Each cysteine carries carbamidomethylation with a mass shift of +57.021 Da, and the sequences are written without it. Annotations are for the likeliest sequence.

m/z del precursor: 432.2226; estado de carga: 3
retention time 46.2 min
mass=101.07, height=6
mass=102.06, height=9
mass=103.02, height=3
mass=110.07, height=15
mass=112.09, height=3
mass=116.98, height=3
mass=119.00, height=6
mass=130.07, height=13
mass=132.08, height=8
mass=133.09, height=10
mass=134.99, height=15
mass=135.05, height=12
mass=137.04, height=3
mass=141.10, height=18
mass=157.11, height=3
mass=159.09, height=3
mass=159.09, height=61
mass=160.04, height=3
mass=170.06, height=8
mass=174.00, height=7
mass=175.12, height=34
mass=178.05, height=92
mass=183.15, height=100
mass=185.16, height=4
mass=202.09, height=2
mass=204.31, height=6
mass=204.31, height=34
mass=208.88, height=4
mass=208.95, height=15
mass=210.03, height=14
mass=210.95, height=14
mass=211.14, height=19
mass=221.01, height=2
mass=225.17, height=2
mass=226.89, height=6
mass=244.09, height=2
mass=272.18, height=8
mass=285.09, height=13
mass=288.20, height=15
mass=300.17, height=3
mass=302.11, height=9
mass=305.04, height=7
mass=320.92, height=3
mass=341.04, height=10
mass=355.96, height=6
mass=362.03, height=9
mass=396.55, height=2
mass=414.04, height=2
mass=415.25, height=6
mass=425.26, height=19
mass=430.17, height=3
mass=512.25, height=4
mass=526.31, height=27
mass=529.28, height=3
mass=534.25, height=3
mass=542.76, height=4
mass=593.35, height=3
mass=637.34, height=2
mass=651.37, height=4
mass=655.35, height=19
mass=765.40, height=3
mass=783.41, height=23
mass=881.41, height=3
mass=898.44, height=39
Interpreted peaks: [(175.12, "y1"), (288.20, "y2"), (425.26, "y3"), (526.31, "y4"), (655.35, "y5"), (783.41, "y6"), (898.44, "y7"), (542.76, "y8++"), (211.14, "b2"), (512.25, "b4"), (157.11, "y1-H2O"), (637.34, "y5-H2O"), (765.40, "y6-H2O"), (881.41, "y7-NH3"), (534.25, "y8-NH3++"), (183.15, "a2"), (244.09, "internal-DQ"), (272.18, "internal-IW-CO"), (300.17, "internal-IW"), (302.11, "internal-WD"), (430.17, "internal-WDQ"), (101.07, "imm. Q"), (102.06, "imm. E"), (110.07, "imm. H"), (112.09, "imm. R-NH3"), (159.09, "imm. W")]
Plausible peptides:
- PIWDQETHLR 0.99
Mods: none
Molecular formula: C58H87N17O17
Monoisotopic mass: 1293.6466 Da
From protein: Zinc finger and SCAN domain-containing protein 31 (ZSCAN31, Q96LW9)
Precursor neutral mass: 1293.646 Da

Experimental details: Source species: Homo sapiens. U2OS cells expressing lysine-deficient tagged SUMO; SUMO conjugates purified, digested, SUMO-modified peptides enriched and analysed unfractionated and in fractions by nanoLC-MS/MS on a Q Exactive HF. Sample conditions: strain: U2OS; material: cells; method: Q Exactive HF; fraction: F2. Peptide fragmentation: HCD.